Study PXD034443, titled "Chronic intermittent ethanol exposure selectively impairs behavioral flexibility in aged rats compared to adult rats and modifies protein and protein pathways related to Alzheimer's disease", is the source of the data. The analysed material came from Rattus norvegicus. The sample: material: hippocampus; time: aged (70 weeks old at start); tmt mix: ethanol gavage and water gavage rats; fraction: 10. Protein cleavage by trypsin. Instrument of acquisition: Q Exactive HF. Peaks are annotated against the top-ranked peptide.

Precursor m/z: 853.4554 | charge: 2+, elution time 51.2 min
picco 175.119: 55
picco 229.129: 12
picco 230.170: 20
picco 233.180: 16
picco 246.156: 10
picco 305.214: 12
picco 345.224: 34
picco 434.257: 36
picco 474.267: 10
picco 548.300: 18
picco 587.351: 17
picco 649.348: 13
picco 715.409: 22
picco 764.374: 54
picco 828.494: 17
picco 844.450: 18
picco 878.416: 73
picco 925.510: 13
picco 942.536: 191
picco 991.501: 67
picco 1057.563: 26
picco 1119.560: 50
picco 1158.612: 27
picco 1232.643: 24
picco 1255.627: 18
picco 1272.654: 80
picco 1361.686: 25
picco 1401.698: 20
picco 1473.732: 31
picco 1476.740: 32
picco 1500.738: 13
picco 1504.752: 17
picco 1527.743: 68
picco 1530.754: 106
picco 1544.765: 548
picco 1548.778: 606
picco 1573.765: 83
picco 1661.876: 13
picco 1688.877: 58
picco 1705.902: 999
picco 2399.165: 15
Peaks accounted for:
1705.902 → precursor
942.536 → y(8)
1272.654 → y(11)
878.416 → b(5)
991.501 → b(6)
175.119 → y(1)
764.374 → b(4)
1119.560 → b(7)
434.257 → b(1)
345.224 → y(3)
1158.612 → y(10)
1057.563 → y(9)
1361.686 → b(9)
1232.643 → b(8)
715.409 → y(6)
1255.627 → y(11)-17
844.450 → precursor-18^2
548.300 → b(2)
587.351 → y(5)
828.494 → y(7)
925.510 → y(8)-17
649.348 → b(3)
305.214 → intact tag
229.129 → y(2)-17
474.267 → y(4)
246.156 → y(2)
Call: (tmtpro)-ENTDNIQLEVAR (0.99)
Modified residues: a TMTpro tag on the N-terminus | Formula: C65[13C]7H121N19[15N]2O26 | Theoretical neutral mass: 1704.8967 Da | Precursor mass error: -0.3 ppm | Backbone bonds with an ion: 11 of 11 | Order taken from the database: none